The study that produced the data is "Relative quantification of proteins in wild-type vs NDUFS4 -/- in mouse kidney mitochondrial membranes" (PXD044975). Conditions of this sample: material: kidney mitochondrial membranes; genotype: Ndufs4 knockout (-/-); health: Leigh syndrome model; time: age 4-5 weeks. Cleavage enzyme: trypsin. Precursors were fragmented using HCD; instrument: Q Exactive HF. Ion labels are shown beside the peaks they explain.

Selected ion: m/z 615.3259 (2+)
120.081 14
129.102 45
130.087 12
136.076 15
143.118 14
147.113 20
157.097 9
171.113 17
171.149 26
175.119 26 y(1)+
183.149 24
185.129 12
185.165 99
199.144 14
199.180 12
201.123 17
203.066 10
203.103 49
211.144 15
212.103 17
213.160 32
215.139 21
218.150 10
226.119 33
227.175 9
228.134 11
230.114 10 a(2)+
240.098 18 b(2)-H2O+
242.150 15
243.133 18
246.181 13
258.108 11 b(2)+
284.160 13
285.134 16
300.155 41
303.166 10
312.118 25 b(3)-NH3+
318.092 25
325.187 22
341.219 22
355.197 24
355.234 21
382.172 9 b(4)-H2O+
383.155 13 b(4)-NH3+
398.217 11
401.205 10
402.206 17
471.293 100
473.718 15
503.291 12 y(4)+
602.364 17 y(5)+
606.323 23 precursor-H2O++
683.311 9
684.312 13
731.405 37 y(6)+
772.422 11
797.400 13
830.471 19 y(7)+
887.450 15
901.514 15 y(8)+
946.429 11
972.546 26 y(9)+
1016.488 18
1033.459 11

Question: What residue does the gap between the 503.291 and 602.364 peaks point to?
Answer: gap=99.073; residue=valine (V); residue mass=99.068

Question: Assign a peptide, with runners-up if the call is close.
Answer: QEAAVEVSQLR, confident, 99%

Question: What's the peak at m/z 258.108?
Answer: m/z 258.108 is identified as b(2)+, representing the first 2 residues (QE), charge 1+.